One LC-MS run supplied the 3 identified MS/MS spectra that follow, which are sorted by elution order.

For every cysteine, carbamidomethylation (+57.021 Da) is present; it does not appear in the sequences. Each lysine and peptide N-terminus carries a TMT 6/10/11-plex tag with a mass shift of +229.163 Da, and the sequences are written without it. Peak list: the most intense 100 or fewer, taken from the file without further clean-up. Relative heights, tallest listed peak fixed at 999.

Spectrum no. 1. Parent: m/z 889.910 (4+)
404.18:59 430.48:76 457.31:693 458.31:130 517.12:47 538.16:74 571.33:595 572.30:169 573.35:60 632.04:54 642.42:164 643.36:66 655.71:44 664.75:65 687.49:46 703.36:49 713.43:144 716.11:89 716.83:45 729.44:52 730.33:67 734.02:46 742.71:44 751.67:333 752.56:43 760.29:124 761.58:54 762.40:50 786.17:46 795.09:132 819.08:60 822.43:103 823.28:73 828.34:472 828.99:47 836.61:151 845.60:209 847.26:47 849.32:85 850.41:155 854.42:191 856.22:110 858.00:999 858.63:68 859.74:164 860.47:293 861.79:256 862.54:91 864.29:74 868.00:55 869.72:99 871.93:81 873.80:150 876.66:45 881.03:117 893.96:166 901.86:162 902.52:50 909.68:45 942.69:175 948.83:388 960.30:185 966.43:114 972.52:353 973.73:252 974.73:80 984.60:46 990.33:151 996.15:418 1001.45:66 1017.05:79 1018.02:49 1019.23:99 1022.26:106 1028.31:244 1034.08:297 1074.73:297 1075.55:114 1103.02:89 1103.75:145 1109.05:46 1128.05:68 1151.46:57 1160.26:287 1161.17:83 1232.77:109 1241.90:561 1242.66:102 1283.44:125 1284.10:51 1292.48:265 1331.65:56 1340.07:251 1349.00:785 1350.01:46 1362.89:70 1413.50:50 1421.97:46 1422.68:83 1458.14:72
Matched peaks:
457.31: y4+
571.33: y5+ +N
642.42: y6+ +A
713.43: y7+ +A
860.47: y8+ +M(ox)
984.60: y18++
1028.31: y19++ +S
942.69: y26+++
716.11: b11++
751.67: b12++ +A
795.09: b13++ +S
845.60: b14++ +T
901.86: b15++ +L
1017.05: b17++ +DD
1103.02: b19++ +DG
1160.26: b20++ +N
1241.90: b21++ +Y
1349.00: b23++ +TI
1074.73: b18++ or y10+
572.30: y5+ iso1
643.36: y6+ iso1
Assignment: DLDGTCSLHTTASTLDDDGNYTIM(ox)AANPQGR with an M+1 precursor
Probability: 90%
Could also be: DLDGTCSLHTTASTLDDDGN(deam)YTIM(ox)AANPQGR, probability 10%
A deamidated peptide is hard to tell from a heavier isotope of the unmodified one.
Theoretical neutral mass: 3554.6092 Da; Residues whose order the peaks leave open: D1-T5, C6-T11, D18-G19, T22-I23, P28-R31

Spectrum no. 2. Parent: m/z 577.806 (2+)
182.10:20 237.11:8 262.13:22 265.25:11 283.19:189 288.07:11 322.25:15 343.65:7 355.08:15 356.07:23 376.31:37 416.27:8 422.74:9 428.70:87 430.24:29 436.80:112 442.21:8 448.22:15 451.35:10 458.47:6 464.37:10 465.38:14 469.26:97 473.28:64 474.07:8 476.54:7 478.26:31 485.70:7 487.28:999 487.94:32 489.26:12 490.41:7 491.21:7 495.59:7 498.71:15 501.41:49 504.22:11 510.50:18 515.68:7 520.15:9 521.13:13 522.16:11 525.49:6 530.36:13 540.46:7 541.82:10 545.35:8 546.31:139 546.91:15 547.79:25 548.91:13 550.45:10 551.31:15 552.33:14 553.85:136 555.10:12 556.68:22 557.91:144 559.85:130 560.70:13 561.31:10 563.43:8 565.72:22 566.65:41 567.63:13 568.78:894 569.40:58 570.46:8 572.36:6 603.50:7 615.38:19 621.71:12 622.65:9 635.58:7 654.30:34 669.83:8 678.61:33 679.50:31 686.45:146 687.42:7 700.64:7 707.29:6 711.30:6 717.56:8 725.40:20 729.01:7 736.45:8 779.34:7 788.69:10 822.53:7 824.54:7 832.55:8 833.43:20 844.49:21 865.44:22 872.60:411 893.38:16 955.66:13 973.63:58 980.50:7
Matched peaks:
182.10: y1+ +Y
283.19: y2+ +T
469.26: y3+ +W
654.30: y6+ +GGA
725.40: y7+ +A
430.24: b2+ +TV
501.41: b3+ +A
686.45: b6+ +GGA
872.60: b7+ +W
973.63: b8+ +T
473.28: a3+
844.49: a7+
568.78: precursor-H2O++
687.42: b6+ iso1
Assignment: TVAGGAWTY
Probability: 99%
Could also be: nothing close
Theoretical neutral mass: 1153.5971 Da; Cleavage: one end was not made by the enzyme; Residues whose order the peaks leave open: T1-V2, G4-A6

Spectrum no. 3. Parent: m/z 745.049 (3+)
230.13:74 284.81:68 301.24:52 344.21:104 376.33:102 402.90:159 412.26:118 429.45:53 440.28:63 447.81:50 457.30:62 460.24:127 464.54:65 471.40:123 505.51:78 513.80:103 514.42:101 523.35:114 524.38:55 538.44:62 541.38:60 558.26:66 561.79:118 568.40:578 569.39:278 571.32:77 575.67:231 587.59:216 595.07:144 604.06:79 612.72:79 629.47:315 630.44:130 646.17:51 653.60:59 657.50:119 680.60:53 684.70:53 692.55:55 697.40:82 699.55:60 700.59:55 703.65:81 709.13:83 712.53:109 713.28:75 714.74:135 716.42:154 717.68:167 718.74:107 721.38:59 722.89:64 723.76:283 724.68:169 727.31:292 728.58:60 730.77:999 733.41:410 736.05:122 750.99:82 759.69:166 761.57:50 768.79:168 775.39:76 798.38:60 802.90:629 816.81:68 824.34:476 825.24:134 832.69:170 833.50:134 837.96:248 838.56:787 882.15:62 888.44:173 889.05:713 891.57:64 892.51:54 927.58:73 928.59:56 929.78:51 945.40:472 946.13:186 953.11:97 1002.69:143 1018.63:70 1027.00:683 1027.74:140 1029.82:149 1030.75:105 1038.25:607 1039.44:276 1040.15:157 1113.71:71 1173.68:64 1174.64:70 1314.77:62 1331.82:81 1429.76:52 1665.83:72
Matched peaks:
471.40: y5+
568.40: y6+ +P
284.81: y6++
697.40: y7+ +E
798.38: y8+ +T
604.06: y11++ +M(ox)FN
653.60: y12++ +V
889.05: y16++
945.40: y17++ +L
699.55: b4+
927.58: b6+ +NN
513.80: b7++ +V
1173.68: b8+ +M(ox)
717.68: b10++ +FN
768.79: b11++ +T
1029.82: b17++
447.81: y9-H2O++
709.13: b10-H2O++
569.39: y6+ iso1
Assignment: LLQDNNVM(ox)FNTEPPAGAR with an M+1 precursor
Probability: 95%
Could also be: nothing close
Theoretical neutral mass: 2231.1208 Da; Residues whose order the peaks leave open: Q3-D4, F9-N10, P14-A17

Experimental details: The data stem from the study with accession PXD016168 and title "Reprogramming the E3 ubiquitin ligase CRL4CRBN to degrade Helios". The sample comes from Homo sapiens. Recorded for this sample: run type: fraction series; strain: Jurkat; material: cells; health: T-cell acute lymphoblastic leukemia cell line; time: 4 hours; tmt channels: vehicle (DMSO) x3, ALV1 1 µM, ALV2 1 µM; fraction: 13. The protein sample was treated with trypsin for digestion. MS/MS on Orbitrap Fusion Lumos, fragmentation by CID. Expect fragment mass errors of up to 0.5 m/z.